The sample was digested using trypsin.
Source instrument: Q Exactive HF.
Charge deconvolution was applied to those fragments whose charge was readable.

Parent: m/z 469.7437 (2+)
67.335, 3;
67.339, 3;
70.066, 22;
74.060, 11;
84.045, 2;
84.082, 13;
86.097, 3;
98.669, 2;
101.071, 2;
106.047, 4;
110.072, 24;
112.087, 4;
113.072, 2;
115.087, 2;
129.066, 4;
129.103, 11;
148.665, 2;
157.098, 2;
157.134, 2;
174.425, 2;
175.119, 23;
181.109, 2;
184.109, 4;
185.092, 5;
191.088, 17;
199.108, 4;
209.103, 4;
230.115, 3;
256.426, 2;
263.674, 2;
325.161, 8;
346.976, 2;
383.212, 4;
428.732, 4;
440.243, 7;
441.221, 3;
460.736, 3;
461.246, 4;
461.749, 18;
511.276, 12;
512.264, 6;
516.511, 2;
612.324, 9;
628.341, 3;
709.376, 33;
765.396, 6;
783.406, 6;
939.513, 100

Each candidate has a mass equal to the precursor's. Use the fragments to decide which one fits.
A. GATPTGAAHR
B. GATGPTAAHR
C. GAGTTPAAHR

Option A: GATPTGAAHR.

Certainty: firm, 99%
Assigned peaks: imm. P 70.066, imm. T 74.060, a2 101.071, imm. H 110.072, imm. R-NH3 112.087, b2 129.066, y1 175.119, b3 230.115, y3 383.212, prec-H2O(2+) 460.736, y5 511.276, y6 612.324, y7 709.376